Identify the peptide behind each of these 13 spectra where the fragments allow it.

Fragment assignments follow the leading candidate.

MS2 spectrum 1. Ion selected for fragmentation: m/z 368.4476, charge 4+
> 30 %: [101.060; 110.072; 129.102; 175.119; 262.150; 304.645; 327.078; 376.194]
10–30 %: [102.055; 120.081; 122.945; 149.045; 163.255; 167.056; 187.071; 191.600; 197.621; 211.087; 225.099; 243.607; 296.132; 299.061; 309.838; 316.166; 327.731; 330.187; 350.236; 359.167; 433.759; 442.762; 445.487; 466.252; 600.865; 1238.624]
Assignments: -
Top hit: unknown

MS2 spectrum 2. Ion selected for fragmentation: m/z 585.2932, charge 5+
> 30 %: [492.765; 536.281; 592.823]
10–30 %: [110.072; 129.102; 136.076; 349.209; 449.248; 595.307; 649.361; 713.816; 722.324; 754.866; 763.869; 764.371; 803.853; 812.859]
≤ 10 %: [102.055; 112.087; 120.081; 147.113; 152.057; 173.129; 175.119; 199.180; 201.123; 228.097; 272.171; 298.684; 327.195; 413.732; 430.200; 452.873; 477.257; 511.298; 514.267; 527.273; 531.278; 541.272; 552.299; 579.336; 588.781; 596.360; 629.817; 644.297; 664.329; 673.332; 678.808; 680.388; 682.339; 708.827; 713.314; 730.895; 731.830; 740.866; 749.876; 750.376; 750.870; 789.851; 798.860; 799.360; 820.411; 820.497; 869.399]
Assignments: -
Top hit: not identified

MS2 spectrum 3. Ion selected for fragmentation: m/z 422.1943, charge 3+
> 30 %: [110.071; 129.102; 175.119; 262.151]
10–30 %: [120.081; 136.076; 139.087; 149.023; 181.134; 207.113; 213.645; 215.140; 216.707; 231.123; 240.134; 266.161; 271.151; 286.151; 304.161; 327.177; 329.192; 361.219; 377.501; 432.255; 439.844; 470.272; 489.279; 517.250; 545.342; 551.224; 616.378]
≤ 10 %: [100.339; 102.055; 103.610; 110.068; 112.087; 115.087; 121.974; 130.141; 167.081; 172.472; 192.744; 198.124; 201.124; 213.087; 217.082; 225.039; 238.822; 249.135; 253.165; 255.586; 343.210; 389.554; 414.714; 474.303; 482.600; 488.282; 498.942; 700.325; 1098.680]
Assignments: -
Top hit: unassigned

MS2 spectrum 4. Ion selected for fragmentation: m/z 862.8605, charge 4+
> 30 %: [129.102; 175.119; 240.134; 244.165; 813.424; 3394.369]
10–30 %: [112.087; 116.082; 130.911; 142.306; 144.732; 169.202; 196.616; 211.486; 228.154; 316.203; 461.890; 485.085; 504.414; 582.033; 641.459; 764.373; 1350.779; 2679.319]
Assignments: -
Top hit: no confident match

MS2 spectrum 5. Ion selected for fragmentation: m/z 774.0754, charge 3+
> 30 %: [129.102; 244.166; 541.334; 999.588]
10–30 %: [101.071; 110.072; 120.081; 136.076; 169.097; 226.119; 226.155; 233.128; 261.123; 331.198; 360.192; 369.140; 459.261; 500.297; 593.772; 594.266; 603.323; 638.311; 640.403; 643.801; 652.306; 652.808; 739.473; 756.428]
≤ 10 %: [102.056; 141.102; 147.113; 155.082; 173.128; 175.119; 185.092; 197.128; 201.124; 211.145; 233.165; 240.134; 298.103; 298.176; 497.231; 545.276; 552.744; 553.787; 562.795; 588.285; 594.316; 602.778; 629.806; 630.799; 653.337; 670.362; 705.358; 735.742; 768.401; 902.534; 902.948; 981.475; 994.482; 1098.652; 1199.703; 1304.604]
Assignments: 147.113: y1 | 244.166: y2 | 331.198: y3 | 541.334: y5 | 640.403: y6 | 739.473: y7 | 902.534: y8 | 999.588: y9 | 500.297: y9(2+) | 1098.652: y10 | 1199.703: y11 | 497.231: b8(2+) | 129.102: y1-H2O | 226.155: y2-H2O | 670.362: b6-H3PO4 | 552.744: b9-NH3(2+) | 562.795: b10-H3PO4(2+) | 602.778: b10-H2O(2+) | 1304.604: b11-NH3 | 652.306: b11-H2O(2+) | 652.808: b11-NH3(2+) | 101.071: a1 | 768.401: p-NH3(3+) | 173.128: int TV-CO | 185.092: int SP | 197.128: int VP | 201.124: int TV | 211.145: int PL | 226.119: int PQ | 233.128: int PY-CO | 261.123: int PY | 298.176: int TVP | 360.192: int VPY | 459.261: int VPYV | 136.076: Imm-Y
Top hit: QSTKRS[Phospho]PQQTVPYVVPLSPK
ID confidence: low, 60%
Lower-ranked matches: QS[Phospho]TKRSPQQTVPYVVPLSPK (very low, 25%); QST[Phospho]KRSPQQTVPYVVPLSPK (very low, 15%)
Same sequence; the site is what is uncertain.

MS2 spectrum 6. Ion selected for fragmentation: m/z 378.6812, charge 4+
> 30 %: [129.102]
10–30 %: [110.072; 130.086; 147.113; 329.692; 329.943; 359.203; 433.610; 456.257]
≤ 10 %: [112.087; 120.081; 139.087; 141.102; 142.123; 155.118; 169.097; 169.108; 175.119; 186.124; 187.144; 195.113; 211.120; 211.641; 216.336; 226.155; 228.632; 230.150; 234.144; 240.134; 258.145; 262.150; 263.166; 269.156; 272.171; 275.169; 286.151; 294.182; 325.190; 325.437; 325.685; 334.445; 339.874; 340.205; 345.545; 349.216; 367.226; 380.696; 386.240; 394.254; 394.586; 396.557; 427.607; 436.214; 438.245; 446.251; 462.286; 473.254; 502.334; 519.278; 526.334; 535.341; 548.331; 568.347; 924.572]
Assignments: -
Top hit: none found

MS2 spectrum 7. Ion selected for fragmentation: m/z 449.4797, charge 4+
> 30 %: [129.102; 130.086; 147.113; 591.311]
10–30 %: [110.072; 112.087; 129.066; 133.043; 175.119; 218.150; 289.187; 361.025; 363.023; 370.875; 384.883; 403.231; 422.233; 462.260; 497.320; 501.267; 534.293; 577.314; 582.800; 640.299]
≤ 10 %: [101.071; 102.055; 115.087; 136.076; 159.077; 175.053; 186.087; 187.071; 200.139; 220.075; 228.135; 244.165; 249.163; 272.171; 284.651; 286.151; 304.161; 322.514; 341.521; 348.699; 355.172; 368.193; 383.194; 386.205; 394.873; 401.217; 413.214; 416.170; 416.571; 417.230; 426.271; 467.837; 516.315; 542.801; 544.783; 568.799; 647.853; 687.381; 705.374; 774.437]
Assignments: 147.113: y1 | 218.150: y2 | 289.187: y3 | 403.231: y4 | 516.315: y5 | 687.381: y7 | 286.151: b2 | 640.299: b11(2+) | 129.102: y1-H2O | 130.086: y1-NH3 | 200.139: y2-H2O | 386.205: y4-NH3 | 355.172: b3-H3PO4 | 284.651: b5-H3PO4(2+) | 348.699: b6-H3PO4(2+) | 462.260: b8-H3PO4(2+) | 534.293: b10-H3PO4(2+) | 591.311: b11-H3PO4(2+) | 647.853: b12-H3PO4(2+) | 413.214: int NINA | 101.071: Imm-Q | 102.055: Imm-E | 112.087: Imm-R-NH3
Top hit: RES[Phospho]GRKVQSGNINAAK
ID confidence: very high, 98%
Elemental formula: C69H124N27O27P
Monoisotopic mass: 1793.8898 Da
Residues whose order the peaks leave open: R1-E2, S3-S9, G10-N11

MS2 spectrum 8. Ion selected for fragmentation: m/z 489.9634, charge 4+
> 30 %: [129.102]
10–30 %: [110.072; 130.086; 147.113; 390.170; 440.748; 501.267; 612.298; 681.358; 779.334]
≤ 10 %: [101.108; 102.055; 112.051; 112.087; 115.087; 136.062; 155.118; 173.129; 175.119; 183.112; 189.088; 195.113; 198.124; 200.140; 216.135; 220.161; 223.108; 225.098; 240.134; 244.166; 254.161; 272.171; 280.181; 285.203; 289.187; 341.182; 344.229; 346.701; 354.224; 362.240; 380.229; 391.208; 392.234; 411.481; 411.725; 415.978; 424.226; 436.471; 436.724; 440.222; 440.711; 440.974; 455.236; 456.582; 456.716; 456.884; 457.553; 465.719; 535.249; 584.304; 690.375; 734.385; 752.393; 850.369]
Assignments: -
Top hit: not identified

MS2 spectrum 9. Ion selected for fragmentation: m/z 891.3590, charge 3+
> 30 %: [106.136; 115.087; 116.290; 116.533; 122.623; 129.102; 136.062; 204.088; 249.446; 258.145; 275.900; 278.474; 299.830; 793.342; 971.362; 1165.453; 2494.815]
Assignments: -
Top hit: no reliable match

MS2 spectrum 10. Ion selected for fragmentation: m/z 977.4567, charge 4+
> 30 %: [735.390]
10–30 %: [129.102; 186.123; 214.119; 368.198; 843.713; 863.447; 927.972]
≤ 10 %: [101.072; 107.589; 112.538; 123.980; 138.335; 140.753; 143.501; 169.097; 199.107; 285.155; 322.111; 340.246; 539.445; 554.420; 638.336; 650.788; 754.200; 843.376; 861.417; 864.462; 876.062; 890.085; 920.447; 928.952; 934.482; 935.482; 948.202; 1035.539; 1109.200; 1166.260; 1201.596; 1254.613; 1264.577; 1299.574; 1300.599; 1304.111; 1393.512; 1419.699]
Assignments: -
Top hit: not identified

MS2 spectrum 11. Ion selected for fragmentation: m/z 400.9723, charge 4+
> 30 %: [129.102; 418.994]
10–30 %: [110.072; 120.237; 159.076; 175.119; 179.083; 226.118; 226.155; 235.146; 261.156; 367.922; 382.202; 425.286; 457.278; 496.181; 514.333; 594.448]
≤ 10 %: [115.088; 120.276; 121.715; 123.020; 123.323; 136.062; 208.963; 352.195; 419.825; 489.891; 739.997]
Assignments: -
Top hit: not identified

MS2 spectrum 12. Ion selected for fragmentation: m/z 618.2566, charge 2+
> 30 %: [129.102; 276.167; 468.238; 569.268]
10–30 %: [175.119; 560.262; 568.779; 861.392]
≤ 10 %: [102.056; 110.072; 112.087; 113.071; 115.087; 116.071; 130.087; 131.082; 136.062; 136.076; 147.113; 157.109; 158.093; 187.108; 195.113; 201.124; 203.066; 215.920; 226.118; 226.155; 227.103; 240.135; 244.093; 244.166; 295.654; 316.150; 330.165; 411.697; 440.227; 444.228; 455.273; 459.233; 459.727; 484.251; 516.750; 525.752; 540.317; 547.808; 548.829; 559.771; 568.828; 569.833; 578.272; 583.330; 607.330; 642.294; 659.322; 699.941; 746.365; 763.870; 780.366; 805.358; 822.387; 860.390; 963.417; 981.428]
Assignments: 175.119: y1 | 295.654: y5(2+) | 203.066: b2 | 316.150: b3 | 157.109: y1-H2O | 158.093: y1-NH3 | 659.322: y6-H3PO4 | 330.165: y6-H3PO4(2+) | 822.387: y7-H3PO4 | 411.697: y7-H3PO4(2+) | 468.238: y8-H3PO4(2+) | 525.752: y9-H3PO4(2+) | 963.417: b9-H3PO4 | 569.268: p-H3PO4(2+) | 112.087: Imm-R-NH3 | 136.076: Imm-Y
Top hit: SDLYS[Phospho]SGRDR
ID confidence: high, 85%
Lower-ranked matches: SDLYSS[Phospho]GRDR (very low, 15%)
Same sequence; the site is what is uncertain.
Elemental formula: C46H75N16O22P
Monoisotopic mass: 1234.4979 Da
Residues whose order the peaks leave open: S1-D2, Y4-S5, S6-D9

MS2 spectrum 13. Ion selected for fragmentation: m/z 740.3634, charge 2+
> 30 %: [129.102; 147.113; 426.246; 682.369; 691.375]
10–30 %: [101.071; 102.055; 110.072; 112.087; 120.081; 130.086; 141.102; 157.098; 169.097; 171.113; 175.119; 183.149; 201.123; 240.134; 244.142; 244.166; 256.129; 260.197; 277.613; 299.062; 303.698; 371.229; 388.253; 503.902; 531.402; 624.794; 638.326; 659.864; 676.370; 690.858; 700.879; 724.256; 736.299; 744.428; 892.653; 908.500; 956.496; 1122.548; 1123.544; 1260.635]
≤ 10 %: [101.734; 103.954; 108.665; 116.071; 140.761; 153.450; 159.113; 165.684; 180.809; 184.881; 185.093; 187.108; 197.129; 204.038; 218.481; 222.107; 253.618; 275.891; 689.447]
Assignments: -
Top hit: unassigned

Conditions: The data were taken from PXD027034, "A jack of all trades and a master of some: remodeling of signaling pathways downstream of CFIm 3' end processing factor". The sample under study is from Homo sapiens. Acquisition was done on Q Exactive HF.